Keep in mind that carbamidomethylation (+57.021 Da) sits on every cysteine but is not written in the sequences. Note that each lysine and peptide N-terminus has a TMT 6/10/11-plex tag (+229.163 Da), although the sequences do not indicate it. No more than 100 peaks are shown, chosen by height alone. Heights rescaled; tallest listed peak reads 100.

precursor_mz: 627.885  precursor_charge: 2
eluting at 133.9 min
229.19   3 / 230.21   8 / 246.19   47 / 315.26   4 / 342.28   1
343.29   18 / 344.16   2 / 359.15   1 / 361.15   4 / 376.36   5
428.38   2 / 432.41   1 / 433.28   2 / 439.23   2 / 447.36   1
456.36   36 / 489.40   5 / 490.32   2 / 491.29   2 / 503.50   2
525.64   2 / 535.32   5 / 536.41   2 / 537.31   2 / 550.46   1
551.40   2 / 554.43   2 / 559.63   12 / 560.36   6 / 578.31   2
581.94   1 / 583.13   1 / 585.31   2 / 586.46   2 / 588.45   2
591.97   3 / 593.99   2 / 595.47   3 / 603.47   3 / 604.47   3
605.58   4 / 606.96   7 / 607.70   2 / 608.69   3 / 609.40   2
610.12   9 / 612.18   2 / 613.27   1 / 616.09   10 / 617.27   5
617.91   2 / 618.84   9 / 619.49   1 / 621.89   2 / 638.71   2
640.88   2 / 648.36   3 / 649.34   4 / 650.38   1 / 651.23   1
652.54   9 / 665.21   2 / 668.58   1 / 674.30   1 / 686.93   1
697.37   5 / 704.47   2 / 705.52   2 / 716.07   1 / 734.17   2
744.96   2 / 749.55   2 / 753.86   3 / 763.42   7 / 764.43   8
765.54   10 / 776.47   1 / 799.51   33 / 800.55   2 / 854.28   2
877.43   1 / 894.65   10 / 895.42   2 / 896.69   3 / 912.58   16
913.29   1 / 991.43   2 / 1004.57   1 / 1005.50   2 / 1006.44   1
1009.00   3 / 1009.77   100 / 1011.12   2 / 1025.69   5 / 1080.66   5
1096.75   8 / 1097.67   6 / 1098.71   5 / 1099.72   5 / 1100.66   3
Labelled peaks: 229.19 y2-NH3, 246.19 y2, 315.26 a1, 343.29 b1, 361.15 y3, 456.36 b2, 603.47 y5, 618.84 precursor-H2O++, 652.54 b4, 765.54 b5, 799.51 y7, 800.55 y7 M+1, 894.65 b6, 912.58 y8, 1009.77 b7, 1080.66 b8
First choice: IIPVIEDAR
Confidence: fairly high, 85%
Could also be: IIPVLEDAR (very low, 10%)
The sequence fits with Ile and with Leu.
Mods: only the fixed ones | Chemical formula: C54[13C]4H100N13[15N]O16 | Calculated monoisotopic mass: 1253.7546 Da | Bond coverage: 7 of 8 | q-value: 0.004 | Cleavage: one end was not made by the enzyme | Order taken from the database: P3-V4

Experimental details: Sample source (organism): Homo sapiens. Sample details: run type: fraction series; strain: Jurkat; material: cells; health: T-cell acute lymphoblastic leukemia cell line; time: 4 hours; tmt channels: vehicle (DMSO) x3, ALV1 1 µM, ALV2 1 µM; fraction: 13. Protein cleavage by trypsin. Fragmentation was carried out by CID, with Orbitrap Fusion Lumos as the instrument. The fragment scans are low resolution (about ±0.5 m/z).